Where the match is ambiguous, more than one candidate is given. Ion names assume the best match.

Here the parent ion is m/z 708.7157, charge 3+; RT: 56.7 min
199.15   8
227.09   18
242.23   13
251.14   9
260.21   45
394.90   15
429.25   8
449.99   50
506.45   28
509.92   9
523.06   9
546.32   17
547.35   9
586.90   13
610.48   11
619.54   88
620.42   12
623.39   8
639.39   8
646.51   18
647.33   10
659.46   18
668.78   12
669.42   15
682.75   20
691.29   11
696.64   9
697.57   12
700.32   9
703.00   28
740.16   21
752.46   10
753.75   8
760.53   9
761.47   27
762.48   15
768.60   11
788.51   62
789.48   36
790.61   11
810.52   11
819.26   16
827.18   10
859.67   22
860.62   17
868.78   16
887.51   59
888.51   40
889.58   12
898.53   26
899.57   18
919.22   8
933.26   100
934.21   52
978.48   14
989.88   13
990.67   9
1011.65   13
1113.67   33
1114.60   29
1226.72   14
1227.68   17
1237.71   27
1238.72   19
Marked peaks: y(2) +IK = 260.21; y(6) = 646.51; y(7) +D = 761.47; y(8) +H = 898.53; y(8)²⁺ = 449.99; y(9) +I = 1011.65; y(9)²⁺ = 506.45; y(11) +PE = 1237.71; y(11)²⁺ = 619.54; y(12)²⁺ +V = 668.78; b(4) = 546.32; b(5) +L = 659.46; b(6) +E = 788.51; b(6)²⁺ = 394.90; b(7) +V = 887.51; b(9) +PE = 1113.67; b(10) +I = 1226.72; b(11)²⁺ +H = 682.75; b(12)²⁺ +D = 740.16; b(13)²⁺ +G = 768.60; b(14)²⁺ +T = 819.26; b(15)²⁺ +V = 868.78; b(16)²⁺ +E = 933.26; b(17)²⁺ +I = 989.88; y(16)-H2O²⁺ = 919.22; a(6) = 760.53; a(2) or y(2)-H2O = 242.23; prec-H2O³⁺ = 703.00; y(7) iso1 = 762.48; b(6) iso1 = 789.48; b(7) iso1 = 888.51; y(8) iso1 = 899.57; y(11) iso1 = 1238.72
Best candidate: RLFELEVPEIHDGTVEIK
Probability correct: 99%
Also possible: -
Chemical formula: C96H154N24O30; Calculated mass: 2123.1263 Da; Mass error: -0.5 ppm; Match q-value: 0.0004; Source protein: Transcription termination/antitermination protein NusA (nusA, B8I6E4); Residues: 206-223; Observed mass: 2123.125 Da; Order taken from the database: R1-E4, P8-E9

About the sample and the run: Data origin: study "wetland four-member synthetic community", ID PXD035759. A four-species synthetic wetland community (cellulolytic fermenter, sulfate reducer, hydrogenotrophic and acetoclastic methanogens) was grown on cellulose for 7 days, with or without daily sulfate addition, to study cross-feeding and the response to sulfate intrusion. Sample details: organism: Ruminiclostridium cellulolyticum + Desulfovibrio vulgaris + Methanospirillum hungatei + Methanosaeta concilii; strain: H10 + Hildenborough + JF-1 + GP6; material: cells (quad-culture cell pellet); medium: modified VM medium with 10 g/L cellulose. Proteins were subjected to digestion with trypsin. Measured on LTQ Orbitrap Elite (HCD). The fragment scans are low resolution (about ±0.5 m/z).